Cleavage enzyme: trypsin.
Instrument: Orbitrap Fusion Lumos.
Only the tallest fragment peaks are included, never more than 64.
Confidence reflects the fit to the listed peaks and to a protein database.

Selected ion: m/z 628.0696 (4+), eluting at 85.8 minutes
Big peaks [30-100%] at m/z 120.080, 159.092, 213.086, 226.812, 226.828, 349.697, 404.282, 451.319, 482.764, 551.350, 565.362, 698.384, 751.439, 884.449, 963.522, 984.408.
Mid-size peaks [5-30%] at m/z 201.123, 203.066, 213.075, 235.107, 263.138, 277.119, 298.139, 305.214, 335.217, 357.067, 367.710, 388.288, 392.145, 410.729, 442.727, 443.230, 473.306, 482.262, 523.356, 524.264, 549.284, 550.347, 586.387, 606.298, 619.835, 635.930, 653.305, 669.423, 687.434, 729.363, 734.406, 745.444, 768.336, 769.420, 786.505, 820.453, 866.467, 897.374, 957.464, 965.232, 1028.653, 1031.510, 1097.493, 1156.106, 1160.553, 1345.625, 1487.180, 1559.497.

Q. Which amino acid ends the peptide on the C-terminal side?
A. Lysine (K)

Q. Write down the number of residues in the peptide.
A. It contains 16 residues.

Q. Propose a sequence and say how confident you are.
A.
* [TMTpro]-VFM[Oxidation]ADFEDSLAPDWNK[TMTpro], 99%

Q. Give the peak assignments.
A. 120.080 immonium F, 159.092 immonium W, 201.123 int(SL), 203.066 int(DS), 213.086 int(PD), 277.119 int(FE), 305.214 cleaved tag, 367.710 y3-NH3(2+), 392.145 int(DFE), 404.282 b1, 451.319 y1, 482.262 y5(2+), 482.764 y5(2+) isotope, 523.356 a2, 551.350 b2, 565.362 y2, 698.384 b3, 734.406 y3-NH3, 751.439 y3, 769.420 b4, 820.453 b5-CH4SO, 866.467 y4, 884.449 b5, 963.522 y5, 1031.510 b6, 1160.553 b7

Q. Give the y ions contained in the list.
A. y1, y2, y3, y4 and y5.

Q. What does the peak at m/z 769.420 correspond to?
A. The peak at m/z 769.420 is assigned to b4, which represents the first 4 residues (VFMA), charge 1+.

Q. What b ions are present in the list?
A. b1, b2, b3, b4, b5, b6 and b7.